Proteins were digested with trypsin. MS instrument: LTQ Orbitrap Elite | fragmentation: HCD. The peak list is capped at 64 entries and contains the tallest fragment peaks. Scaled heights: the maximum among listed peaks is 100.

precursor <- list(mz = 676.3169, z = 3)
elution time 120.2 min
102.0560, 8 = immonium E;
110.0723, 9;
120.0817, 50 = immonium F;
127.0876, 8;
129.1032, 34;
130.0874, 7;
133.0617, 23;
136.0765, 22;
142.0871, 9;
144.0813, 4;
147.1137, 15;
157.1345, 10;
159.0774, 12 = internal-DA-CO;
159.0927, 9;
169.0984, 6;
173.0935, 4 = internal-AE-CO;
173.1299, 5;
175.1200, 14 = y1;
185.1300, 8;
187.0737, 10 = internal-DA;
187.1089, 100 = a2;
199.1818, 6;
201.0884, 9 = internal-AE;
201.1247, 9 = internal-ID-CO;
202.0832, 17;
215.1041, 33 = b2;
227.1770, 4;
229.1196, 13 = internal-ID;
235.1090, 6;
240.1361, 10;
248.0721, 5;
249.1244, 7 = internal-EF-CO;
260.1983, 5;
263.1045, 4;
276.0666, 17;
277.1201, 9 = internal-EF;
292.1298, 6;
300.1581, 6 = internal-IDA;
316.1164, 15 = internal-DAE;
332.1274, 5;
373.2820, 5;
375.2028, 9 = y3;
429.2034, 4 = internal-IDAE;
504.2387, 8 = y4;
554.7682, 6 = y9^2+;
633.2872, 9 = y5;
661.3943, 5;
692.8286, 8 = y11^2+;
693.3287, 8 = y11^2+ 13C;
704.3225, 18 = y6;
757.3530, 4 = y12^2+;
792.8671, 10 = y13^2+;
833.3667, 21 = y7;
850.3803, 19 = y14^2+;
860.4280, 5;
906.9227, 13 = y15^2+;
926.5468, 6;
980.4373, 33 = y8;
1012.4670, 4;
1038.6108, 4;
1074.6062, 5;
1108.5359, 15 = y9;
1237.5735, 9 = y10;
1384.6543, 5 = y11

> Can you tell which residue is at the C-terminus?
Arginine (R).

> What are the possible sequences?
DVIDAEFEKFEAEEAER
ID confidence: 99%

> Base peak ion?
The peak at m/z 187.1089 belongs to a2, i.e. the first 2 residues (DV), charge 1+, minus CO.

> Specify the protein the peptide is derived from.
Dip5p (DIP5, A0A1D8PCR4), residues 545 to 561.

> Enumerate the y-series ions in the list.
y1, y3, y4, y5, y6, y7, y8, y9, y10, y11, y12, y13, y14 and y15.

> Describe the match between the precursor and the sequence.
Theoretical m/z 676.3129; mass error +6.0 ppm.